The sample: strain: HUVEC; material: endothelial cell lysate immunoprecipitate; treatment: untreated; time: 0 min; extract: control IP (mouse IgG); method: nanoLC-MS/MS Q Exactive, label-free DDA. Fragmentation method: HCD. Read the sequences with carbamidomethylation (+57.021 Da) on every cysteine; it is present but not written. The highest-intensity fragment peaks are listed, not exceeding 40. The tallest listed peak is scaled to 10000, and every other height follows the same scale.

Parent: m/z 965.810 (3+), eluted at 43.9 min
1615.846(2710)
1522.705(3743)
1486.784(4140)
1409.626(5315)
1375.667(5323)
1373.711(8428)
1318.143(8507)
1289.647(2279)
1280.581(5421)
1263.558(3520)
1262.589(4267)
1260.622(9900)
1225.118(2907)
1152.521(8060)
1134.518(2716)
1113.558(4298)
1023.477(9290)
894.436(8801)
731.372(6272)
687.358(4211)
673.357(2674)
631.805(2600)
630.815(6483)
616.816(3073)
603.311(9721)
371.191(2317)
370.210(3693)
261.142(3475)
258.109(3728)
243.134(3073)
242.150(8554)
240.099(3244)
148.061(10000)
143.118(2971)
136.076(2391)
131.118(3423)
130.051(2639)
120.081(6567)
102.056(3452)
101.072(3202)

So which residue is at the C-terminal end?
The residue is glutamate (E).

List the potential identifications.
{"LQQLFNHTMFILEQEEYQREGIE": 0.99}

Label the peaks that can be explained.
101.072 is Imm-Q, 102.056 is Imm-E, 120.081 is Imm-F, 130.051 is y1-H2O, 136.076 is Imm-Y, 148.061 is y1, 240.099 is internal EQ-H2O, 242.150 is b2, 243.134 is y2-H2O, 258.109 is internal EQ, 261.142 is y2, 370.210 is b3, 371.191 is internal LEQ, 603.311 is y5, 630.815 is b10 2+, 687.358 is b11 2+, 731.372 is y6, 894.436 is y7, 1023.477 is y8, 1113.558 is b9, 1134.518 is y9-H2O, 1152.521 is y9, 1225.118 is b19 2+, 1260.622 is b10, 1263.558 is y10-NH3, 1280.581 is y10, 1318.143 is b21 2+, 1373.711 is b11, 1409.626 is y11, 1486.784 is b12, 1522.705 is y12, 1615.846 is b13